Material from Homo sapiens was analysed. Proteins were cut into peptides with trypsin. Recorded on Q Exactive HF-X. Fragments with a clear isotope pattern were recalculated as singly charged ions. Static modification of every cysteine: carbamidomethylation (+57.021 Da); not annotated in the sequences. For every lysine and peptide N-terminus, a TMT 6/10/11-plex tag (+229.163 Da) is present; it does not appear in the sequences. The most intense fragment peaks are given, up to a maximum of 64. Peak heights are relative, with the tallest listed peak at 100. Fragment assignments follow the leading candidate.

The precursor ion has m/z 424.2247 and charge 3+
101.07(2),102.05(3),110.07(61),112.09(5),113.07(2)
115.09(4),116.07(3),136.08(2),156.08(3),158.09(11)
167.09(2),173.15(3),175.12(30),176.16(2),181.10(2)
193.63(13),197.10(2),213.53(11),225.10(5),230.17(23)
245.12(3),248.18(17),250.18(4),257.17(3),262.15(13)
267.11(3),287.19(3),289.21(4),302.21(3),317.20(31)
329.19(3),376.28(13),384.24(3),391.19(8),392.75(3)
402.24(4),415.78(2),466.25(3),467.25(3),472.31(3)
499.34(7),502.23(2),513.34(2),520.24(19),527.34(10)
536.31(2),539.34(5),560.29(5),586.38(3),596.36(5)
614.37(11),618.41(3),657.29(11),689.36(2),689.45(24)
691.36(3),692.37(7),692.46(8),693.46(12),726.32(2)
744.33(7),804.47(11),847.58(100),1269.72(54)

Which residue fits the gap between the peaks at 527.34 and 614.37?
Measured gap 87.03 versus residue mass 87.03: a match to serine (S).

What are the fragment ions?
175.12 = y1 +R | 262.15 = y2 +S | 391.19 = y3 +E | 520.24 = y4 +E | 657.29 = y5 +H | 744.33 = y6 +S | 317.20 = b1 +S | 527.34 = b3 +PI | 614.37 = b4 +S | 158.09 = y1-NH3 | 245.12 = y2-NH3 | 502.23 = y4-H2O | 726.32 = y6-H2O | 596.36 = b4-H2O | 289.21 = a1 | 499.34 = a3 | 586.38 = a4 | 102.05 = imm E | 110.07 = imm H | 112.09 = imm R-NH3 | 230.17 = intact tag

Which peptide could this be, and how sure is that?
SPISHEESR
Match probability: 99%

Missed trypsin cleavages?
Count: 0.

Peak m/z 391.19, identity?
Peak m/z 391.19 -> y3: the last 3 residues (ESR), charge 1+.